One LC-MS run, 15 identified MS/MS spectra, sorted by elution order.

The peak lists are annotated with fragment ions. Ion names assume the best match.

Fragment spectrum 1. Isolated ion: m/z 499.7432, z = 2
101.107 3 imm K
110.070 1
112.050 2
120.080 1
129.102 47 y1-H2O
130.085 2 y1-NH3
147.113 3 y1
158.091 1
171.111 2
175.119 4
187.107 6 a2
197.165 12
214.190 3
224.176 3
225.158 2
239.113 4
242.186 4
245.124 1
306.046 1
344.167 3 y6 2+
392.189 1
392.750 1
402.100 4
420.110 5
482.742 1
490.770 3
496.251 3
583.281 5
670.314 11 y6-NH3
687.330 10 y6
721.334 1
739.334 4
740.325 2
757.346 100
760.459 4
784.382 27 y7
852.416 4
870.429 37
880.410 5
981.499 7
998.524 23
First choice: DVPPADQEK (confidence 0.90)
Bonds covered: 3 of 8

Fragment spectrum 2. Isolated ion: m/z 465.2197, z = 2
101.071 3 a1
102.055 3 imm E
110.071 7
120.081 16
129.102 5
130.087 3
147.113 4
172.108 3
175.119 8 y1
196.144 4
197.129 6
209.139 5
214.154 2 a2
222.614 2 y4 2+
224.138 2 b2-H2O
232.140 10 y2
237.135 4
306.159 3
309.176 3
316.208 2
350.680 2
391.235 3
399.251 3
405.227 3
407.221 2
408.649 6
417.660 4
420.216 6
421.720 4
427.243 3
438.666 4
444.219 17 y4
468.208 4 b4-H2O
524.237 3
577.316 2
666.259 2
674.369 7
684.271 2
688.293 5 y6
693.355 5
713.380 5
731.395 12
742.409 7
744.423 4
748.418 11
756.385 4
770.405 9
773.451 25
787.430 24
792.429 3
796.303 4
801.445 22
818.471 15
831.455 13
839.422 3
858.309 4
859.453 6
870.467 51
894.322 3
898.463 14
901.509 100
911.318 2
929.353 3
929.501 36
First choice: QLEDPDGR (confidence 0.90)
Bonds covered: 4 of 7

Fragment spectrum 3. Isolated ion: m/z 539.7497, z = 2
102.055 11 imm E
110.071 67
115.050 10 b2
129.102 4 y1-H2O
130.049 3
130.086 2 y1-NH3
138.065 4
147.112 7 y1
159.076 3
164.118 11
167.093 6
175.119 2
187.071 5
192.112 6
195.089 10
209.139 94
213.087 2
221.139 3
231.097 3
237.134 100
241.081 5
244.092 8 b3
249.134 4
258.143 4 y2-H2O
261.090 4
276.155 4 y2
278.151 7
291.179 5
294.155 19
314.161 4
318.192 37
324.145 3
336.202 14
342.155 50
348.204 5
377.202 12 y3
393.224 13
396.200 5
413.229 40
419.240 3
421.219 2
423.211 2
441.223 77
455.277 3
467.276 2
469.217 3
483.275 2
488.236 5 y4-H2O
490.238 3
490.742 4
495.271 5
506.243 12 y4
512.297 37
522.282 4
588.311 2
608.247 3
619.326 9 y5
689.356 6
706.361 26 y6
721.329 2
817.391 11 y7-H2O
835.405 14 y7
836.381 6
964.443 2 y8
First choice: GGEESLETEK (confidence 0.90)
Bonds covered: 8 of 9

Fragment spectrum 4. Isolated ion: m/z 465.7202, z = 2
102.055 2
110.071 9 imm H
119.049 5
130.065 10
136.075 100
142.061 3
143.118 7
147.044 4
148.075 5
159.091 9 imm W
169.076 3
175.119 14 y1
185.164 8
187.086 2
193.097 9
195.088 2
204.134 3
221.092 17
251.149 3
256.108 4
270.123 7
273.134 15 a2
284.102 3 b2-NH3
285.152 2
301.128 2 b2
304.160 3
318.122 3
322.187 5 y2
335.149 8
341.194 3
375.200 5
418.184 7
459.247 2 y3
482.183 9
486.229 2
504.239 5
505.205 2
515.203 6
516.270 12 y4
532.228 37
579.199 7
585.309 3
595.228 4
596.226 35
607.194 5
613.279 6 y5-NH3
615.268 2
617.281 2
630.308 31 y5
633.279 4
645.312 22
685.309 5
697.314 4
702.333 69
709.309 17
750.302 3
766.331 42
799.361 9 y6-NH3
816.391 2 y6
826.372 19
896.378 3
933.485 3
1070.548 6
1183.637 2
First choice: NWNGHFR (confidence 0.99)
Bonds covered: 6 of 6
Another precursor seems to contribute: VILHGEHAVVHGK [z=3] - y2 204.13; y3 341.19; y9 933.49; y10 1070.55; y11 1183.64

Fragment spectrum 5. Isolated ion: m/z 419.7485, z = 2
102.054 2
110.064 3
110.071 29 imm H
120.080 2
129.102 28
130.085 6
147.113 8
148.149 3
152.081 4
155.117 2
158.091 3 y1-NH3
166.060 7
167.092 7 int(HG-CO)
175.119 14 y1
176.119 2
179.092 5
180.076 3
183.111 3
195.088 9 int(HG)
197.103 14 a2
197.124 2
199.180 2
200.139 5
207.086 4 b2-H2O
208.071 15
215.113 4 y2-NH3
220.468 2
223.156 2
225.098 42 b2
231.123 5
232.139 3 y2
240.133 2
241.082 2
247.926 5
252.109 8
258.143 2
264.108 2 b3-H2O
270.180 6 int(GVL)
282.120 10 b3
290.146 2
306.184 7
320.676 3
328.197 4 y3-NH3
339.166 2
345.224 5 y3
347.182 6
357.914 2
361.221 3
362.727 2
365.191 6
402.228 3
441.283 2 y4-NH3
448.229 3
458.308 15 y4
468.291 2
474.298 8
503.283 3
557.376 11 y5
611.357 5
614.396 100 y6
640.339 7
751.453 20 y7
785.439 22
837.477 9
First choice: SHGVLLGR (confidence 0.99)
Bonds covered: 7 of 7

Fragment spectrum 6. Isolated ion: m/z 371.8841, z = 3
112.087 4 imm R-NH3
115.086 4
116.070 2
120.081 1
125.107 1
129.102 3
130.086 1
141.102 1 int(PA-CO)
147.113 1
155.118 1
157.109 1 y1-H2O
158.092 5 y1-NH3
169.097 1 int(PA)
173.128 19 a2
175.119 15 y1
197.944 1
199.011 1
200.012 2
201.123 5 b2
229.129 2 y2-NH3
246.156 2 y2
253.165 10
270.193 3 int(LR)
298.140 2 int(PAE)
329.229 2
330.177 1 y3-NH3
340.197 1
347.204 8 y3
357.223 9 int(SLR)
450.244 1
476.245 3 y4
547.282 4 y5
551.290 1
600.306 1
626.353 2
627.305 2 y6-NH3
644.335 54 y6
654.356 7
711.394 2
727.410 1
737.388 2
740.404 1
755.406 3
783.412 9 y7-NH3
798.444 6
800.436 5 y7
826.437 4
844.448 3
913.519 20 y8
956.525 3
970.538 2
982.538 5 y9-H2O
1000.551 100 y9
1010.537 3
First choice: LSLRPAETAR (confidence 0.99)
Bonds covered: 9 of 9

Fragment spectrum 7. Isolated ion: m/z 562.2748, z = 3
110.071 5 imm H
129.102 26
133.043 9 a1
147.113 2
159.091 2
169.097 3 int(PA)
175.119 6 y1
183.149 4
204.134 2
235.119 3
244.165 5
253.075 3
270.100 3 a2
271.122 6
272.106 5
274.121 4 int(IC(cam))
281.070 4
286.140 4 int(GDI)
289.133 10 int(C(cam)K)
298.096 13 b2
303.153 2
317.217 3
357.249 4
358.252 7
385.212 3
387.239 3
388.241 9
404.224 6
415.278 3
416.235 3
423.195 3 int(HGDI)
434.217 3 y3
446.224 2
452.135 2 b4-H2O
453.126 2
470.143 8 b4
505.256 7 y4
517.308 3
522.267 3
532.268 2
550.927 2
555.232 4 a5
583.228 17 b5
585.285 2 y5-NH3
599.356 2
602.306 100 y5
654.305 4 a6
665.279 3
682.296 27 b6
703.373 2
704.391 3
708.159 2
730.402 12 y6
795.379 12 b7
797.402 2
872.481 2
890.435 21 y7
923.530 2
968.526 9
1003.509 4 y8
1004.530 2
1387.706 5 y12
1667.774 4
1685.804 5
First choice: C(cam)HGDIVIC(cam)KPAVC(cam)R (confidence 0.99)
Bonds covered: 10 of 13

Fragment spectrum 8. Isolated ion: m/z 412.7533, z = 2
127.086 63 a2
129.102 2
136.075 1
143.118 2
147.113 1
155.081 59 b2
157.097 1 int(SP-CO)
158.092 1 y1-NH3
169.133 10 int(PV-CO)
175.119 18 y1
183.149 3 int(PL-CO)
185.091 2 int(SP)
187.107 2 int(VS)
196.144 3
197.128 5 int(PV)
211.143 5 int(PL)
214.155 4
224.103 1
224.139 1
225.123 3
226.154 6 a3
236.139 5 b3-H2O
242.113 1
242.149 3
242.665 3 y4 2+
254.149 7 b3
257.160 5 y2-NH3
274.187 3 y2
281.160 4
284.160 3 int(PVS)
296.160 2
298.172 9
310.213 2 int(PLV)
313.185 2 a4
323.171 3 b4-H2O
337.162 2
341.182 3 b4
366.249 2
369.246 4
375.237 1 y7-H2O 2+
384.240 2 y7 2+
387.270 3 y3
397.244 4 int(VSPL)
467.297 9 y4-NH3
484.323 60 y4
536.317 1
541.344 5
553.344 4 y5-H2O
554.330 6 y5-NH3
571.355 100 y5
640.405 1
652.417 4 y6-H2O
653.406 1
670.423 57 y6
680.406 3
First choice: GPVSPLVR (confidence 0.99)
Bonds covered: 7 of 7

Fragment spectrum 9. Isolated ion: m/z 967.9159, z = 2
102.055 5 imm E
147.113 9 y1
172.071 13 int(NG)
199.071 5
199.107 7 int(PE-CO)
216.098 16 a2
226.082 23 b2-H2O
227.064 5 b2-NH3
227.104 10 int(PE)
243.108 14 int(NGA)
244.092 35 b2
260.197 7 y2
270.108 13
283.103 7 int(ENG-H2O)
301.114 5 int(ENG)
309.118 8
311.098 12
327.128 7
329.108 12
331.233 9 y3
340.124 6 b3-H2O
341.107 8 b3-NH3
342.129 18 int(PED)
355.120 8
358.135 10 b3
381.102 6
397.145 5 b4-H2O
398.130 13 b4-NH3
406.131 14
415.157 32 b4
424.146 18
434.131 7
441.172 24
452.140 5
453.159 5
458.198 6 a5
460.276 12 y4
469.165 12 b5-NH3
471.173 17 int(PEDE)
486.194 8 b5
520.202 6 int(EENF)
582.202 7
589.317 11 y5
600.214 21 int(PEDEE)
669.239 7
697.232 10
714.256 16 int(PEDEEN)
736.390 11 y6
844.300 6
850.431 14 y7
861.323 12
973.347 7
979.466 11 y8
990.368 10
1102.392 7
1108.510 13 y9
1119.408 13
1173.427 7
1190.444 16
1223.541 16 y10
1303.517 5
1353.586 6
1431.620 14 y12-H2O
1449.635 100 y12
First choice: NENGAPEDEENFEEAIK (confidence 0.99)
Bonds covered: 14 of 16

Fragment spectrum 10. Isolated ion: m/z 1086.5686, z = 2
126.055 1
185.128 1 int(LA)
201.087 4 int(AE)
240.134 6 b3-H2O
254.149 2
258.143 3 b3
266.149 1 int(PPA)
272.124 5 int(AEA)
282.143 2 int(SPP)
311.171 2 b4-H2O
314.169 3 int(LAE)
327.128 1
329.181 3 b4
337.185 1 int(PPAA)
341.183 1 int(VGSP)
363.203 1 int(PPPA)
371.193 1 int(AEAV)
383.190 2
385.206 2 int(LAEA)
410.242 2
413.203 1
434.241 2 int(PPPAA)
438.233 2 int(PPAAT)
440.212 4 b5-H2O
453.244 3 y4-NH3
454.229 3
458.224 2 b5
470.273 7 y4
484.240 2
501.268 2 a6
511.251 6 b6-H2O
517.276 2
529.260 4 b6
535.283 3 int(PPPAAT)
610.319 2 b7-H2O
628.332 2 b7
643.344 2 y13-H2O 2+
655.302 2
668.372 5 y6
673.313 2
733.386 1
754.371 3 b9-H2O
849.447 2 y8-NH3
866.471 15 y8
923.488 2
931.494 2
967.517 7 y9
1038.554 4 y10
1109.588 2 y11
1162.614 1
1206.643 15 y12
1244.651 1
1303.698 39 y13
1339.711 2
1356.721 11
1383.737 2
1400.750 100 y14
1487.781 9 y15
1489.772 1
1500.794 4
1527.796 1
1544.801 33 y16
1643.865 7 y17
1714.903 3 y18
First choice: GSLAEAVGSPPPAATPTPTPPTR (confidence 0.99)
Bonds covered: 15 of 22

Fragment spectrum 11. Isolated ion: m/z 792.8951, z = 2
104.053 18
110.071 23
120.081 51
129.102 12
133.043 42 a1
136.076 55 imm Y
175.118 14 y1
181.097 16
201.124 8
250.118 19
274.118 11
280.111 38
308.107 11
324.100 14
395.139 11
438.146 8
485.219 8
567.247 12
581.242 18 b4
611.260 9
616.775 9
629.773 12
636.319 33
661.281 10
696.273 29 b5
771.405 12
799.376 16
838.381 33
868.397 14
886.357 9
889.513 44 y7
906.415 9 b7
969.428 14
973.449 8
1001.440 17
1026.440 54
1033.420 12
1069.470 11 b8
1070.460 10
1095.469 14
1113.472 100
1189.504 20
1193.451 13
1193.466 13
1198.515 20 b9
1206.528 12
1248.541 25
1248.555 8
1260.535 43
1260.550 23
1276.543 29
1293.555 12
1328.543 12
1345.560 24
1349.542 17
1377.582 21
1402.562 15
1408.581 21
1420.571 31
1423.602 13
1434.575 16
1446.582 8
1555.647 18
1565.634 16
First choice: C(cam)TYRDPLYEIVR (confidence 0.99)
Bonds covered: 6 of 11

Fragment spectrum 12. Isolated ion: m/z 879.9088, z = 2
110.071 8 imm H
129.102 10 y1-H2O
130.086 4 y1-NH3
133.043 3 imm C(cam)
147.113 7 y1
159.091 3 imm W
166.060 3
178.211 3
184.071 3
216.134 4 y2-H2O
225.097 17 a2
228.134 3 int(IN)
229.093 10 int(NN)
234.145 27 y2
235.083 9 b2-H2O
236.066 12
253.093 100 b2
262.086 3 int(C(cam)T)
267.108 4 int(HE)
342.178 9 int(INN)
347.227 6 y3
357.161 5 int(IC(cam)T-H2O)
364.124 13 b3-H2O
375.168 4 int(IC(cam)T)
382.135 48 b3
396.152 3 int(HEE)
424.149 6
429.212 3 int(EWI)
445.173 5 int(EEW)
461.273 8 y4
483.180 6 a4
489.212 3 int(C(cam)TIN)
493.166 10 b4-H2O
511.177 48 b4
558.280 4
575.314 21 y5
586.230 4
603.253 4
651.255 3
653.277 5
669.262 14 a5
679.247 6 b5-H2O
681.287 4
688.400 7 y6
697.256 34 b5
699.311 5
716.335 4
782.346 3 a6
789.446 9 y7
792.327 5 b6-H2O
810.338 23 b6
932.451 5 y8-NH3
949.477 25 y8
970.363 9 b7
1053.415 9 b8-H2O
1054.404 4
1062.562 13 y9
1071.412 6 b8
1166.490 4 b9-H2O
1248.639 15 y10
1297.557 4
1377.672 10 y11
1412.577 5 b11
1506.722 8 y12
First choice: DHEEWIC(cam)TINNISK (confidence 0.99)
Bonds covered: 12 of 13

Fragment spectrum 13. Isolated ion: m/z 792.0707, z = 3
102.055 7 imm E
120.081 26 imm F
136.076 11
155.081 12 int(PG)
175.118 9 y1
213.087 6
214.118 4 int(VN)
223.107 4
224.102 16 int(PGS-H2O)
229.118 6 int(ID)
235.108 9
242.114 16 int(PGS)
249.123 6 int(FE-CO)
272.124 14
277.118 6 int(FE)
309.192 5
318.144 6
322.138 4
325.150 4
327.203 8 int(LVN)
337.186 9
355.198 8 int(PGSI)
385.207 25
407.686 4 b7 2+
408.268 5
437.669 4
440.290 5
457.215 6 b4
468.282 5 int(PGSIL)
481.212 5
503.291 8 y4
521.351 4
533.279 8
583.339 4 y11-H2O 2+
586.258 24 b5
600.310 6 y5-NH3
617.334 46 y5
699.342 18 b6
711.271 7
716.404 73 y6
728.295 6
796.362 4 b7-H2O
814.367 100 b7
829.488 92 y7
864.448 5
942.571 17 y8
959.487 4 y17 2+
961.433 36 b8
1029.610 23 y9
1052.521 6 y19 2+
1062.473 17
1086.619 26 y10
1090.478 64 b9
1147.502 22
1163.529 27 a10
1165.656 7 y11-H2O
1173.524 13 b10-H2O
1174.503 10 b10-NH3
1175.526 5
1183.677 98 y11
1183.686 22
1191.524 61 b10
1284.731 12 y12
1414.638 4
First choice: NRGEEIDFETPGSILVNTNLR (confidence 0.99)
Bonds covered: 16 of 20

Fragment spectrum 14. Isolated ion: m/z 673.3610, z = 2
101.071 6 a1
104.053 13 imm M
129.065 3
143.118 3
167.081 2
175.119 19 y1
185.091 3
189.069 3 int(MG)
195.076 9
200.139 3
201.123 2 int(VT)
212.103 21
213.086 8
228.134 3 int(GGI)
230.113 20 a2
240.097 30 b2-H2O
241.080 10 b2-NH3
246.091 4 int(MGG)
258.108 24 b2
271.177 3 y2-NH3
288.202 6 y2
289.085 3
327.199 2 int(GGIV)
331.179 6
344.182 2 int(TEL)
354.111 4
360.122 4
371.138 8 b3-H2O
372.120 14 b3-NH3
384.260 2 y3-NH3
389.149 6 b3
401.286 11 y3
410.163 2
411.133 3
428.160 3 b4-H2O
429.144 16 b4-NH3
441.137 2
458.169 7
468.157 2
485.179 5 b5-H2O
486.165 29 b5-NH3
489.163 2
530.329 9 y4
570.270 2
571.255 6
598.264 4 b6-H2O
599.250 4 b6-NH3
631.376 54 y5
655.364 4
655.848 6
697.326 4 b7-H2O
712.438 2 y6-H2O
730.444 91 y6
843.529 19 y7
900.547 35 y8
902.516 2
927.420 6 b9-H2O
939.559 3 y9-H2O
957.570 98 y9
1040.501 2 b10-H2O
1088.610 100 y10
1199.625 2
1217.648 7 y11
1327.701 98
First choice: QEMGGIVTELIR (confidence 0.99)
Bonds covered: 11 of 11

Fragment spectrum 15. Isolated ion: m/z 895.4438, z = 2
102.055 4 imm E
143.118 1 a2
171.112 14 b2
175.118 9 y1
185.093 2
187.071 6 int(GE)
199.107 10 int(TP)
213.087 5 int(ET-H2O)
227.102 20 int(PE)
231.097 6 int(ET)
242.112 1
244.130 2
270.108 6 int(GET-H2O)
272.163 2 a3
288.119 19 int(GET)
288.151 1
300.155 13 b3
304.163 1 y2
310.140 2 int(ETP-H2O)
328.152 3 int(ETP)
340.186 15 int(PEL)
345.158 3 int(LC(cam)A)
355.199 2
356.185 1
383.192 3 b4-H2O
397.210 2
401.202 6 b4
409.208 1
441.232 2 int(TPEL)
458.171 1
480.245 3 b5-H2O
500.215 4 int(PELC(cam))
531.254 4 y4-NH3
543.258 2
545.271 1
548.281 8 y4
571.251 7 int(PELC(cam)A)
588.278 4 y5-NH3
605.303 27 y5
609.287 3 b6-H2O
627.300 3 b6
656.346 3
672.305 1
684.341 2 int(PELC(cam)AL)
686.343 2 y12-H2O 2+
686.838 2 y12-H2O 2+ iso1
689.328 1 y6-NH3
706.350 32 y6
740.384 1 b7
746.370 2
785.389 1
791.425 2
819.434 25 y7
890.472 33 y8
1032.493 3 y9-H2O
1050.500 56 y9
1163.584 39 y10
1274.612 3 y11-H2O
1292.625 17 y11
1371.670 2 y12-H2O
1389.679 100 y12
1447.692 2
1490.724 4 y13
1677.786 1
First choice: IGETPELC(cam)ALTGPFER (confidence 0.99)
Bonds covered: 13 of 15

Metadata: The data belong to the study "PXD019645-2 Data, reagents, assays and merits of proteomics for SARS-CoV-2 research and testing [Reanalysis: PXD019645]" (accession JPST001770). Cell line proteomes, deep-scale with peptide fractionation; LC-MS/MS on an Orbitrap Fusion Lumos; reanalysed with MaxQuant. The protease here was trypsin. What were the spectra measured on? Orbitrap Fusion Lumos.